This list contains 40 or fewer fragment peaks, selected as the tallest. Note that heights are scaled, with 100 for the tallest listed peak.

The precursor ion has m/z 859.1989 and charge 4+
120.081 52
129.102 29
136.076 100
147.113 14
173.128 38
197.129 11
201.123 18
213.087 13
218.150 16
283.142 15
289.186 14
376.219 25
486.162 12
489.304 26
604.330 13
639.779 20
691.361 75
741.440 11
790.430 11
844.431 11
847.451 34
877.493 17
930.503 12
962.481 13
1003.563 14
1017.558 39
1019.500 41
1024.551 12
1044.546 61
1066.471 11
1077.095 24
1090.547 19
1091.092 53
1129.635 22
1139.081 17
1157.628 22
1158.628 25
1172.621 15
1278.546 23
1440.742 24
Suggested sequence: SLEIRPYANLPADQRPVLFYAGDGVSDLSAAK (confidence 99%)
PTMs: none
Elemental formula: C154H241N41O48
Monoisotopic mass: 3432.7678 Da
Error: -0.4 ppm
Explained intensity: 80%
Source protein: Phosphoserine phosphatase (NCU06554, Q1K8F2)
Position in protein: 172-203
Measured neutral mass: 3432.766 Da
Peak annotations:
147.113: y1
218.150: y2
289.186: y3
376.219: y4
489.304: y5
604.330: y6
691.361: y7
790.430: y8
847.451: y9
962.481: y10
1019.500: y11
1139.081: y22²⁺
201.123: b2
930.503: b8
1044.546: b9
1157.628: b10
1440.742: b13
1017.558: b18²⁺
1091.092: b19²⁺
1172.621: b20²⁺
129.102: y1-H2O
173.128: a2
1129.635: a10
197.129: internal PV
120.081: immonium F
136.076: immonium Y
1158.628: b10 13C

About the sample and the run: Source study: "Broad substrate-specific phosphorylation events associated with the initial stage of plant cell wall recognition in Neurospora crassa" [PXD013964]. The sample originates from Neurospora crassa. The sample: strain: FGSC 2489; genotype: wild type; medium: Vogel's salts, pre-grown on 2% sucrose; treatment: glucomannodextrins; dose: 2 mM; time: 2 minute. Digest: trypsin. What were the spectra measured on? Q Exactive.